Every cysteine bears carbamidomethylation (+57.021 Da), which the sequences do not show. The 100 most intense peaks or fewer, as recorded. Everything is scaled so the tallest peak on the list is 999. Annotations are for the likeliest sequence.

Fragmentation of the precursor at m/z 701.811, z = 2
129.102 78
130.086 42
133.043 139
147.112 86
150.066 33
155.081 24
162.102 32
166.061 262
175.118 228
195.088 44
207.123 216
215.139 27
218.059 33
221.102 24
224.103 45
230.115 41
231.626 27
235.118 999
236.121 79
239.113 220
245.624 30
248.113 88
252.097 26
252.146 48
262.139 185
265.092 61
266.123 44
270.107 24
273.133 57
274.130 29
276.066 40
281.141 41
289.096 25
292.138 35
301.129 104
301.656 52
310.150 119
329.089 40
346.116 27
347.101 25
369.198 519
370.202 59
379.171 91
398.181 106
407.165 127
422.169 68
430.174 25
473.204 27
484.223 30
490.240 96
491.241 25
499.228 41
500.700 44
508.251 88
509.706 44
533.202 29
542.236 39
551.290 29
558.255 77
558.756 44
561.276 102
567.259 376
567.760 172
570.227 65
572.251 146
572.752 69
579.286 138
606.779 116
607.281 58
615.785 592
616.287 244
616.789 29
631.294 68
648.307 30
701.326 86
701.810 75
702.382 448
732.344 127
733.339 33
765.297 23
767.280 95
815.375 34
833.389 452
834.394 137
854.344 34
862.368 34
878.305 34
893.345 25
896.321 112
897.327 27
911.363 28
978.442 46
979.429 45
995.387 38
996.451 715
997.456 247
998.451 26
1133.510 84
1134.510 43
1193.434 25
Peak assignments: 175.118 y1 +R; 369.198 y3 +GH; 484.223 y4 +D; 631.294 y5 +F; 732.344 y6 +T; 833.389 y7 +T; 996.451 y8 +Y; 1133.510 y9 +H; 567.259 y9++; 615.785 y10++ +P; 270.107 b3 +GDP; 407.165 b4 +H; 570.227 b5 +Y; 815.375 y7-H2O; 978.442 y8-H2O; 979.429 y8-NH3; 558.255 y9-H2O++; 606.779 y10-H2O++; 252.097 b3-H2O; 379.171 a4; 542.236 a5; 701.810 p++; 195.088 internal-GH; 207.123 internal-PH-CO; 235.118 internal-PH; 273.133 internal-HY-CO; 301.129 internal-HY; 398.181 internal-PHY; 499.228 internal-PHYT; 236.121 internal-PH M+1; 370.202 y3 M+1; 558.756 y9-H2O++ M+1; 567.760 y9++ M+1; 607.281 y10-H2O++ M+1; 616.287 y10++ M+1; 616.789 y10++ M+2; 834.394 y7 M+1; 997.456 y8 M+1; 998.451 y8 M+2; 1134.510 y9 M+1
First choice: GDPHYTTFDGHR
Match probability: 99%
PTMs: none
Theoretical neutral mass: 1401.6062 Da
Cleavages seen: 9 of 11
Protein: Mucin-2 (Fcgbpl1, E9PVG8)
Observed mass: 1401.607 Da

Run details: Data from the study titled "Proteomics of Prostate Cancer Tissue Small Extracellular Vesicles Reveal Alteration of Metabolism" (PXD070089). This one is from Mus musculus. Sample conditions: material: prostate tissue small extracellular vesicles; extract: ultracentrifugation with iodixanol density cushion. For digestion, trypsin was used. Fragmentation was carried out by HCD, with Q Exactive HF as the instrument.